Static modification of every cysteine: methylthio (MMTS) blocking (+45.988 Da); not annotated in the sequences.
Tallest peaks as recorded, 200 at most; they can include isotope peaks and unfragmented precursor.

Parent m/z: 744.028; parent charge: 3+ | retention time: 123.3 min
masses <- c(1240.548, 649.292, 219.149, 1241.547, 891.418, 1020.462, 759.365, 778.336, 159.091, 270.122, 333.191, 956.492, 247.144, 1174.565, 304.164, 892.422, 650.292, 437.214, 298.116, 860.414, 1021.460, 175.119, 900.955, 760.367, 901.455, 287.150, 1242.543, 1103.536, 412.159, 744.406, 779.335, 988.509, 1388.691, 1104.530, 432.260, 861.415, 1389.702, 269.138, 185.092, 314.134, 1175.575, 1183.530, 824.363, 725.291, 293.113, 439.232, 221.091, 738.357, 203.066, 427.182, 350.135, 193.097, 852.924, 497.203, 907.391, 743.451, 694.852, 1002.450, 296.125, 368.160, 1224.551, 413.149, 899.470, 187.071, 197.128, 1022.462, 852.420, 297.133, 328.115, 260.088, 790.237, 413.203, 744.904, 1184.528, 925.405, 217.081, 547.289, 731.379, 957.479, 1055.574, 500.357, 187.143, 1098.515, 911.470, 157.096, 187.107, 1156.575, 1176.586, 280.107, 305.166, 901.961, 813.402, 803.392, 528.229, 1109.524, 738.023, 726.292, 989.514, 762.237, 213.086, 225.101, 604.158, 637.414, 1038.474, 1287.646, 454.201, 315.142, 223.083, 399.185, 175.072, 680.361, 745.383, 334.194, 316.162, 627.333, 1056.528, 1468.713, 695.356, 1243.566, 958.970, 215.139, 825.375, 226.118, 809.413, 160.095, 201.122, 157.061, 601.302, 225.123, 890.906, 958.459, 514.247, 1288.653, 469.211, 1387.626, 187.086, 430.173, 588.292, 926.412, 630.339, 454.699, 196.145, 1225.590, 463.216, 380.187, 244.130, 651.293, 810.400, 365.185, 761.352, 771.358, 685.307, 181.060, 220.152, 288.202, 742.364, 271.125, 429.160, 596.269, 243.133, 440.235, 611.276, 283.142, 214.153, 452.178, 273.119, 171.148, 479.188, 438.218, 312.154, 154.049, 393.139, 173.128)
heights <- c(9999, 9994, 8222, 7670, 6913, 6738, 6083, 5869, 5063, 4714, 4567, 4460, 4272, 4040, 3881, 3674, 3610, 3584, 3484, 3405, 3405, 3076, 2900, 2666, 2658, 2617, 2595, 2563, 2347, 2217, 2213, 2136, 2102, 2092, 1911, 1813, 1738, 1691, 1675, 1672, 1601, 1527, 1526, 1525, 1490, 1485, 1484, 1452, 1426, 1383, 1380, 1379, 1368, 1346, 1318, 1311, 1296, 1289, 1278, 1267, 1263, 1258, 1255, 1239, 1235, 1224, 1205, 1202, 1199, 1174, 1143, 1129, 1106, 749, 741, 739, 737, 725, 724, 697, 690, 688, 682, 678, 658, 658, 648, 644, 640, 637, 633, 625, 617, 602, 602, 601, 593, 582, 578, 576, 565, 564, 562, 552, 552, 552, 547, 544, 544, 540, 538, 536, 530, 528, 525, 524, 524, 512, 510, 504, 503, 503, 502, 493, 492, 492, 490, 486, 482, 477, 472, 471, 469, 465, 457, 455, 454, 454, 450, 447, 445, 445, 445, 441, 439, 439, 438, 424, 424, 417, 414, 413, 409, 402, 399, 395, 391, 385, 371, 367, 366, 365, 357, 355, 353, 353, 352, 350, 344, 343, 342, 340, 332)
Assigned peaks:
| m/z | ion |
|---|---|
| 333.191 | y2 +WK |
| 432.260 | y3 +V |
| 547.289 | y4 +D |
| 759.365 | y6 +PD |
| 380.187 | y6^2 |
| 860.414 | y7 +T |
| 988.509 | y8 +K |
| 1103.536 | y9 +D |
| 1174.565 | y10 +A |
| 1287.646 | y11 +L |
| 1388.691 | y12 +T |
| 694.852 | y12^2 |
| 852.420 | y15^2 +SEV |
| 900.955 | y16^2 +P |
| 958.459 | y17^2 +D |
| 315.142 | b2 +QW |
| 430.173 | b3 +D |
| 316.162 | y2-17 |
| 1156.575 | y10-18 |
| 297.133 | b2-18 |
| 298.116 | b2-17 |
| 412.159 | b3-18 |
| 413.149 | b3-17 |
| 725.291 | b6-18 |
| 824.363 | b7-18 |
| 925.405 | b8-18 |
| 1038.474 | b9-18 |
| 1109.524 | b10-18 |
| 1224.551 | b11-18 |
| 890.906 | b16-18^2 |
| 287.150 | a2 |
| 738.023 | precursor-18^3 |
| 738.357 | precursor-17^3 |
| 296.125 | int. PSE-18 |
| 314.134 | int. PSE |
| 328.115 | int. PDD |
| 413.203 | int. PSEV |
| 427.182 | int. PDDV |
| 429.160 | int. DPSE |
| 514.247 | int. PSEVT |
| 627.333 | int. PSEVTL |
| 159.091 | imm(W) |
| 160.095 | imm(W)+i |
| 334.194 | y2+i |
| 695.356 | y12^2+i |
| 726.292 | b6-18+i |
| 760.367 | y6+i |
| 852.924 | y15^2+i |
| 861.415 | y7+i |
| 901.455 | y16^2+i |
| 901.961 | y16^2+2i |
| 926.412 | b8-18+i |
| 989.514 | y8+i |
| 1104.530 | y9+i |
| 1175.575 | y10+i |
| 1176.586 | y10+2i |
| 1288.653 | y11+i |
| 1389.702 | y12+i |
Best candidate: QWDPSEVTLADKTPDDVWK
Confidence: near certain, 99%
Molecular formula: C100H148N24O34; Monoisotopic mass: 2229.0590 Da; Share of listed intensity explained: 35%; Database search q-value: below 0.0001; Species: Saccharomyces cerevisiae; Stretches of unproven order: Q1-W2, S5-V7, P14-D15, W18-K19

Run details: Sampled organism(s): Saccharomyces cerevisiae. Recorded for this sample: material: whole cell lysate, affinity pulldown eluate; medium: YPD; time: mid-exponential phase. The sample was digested using trypsin. Spectra were acquired on Q Exactive.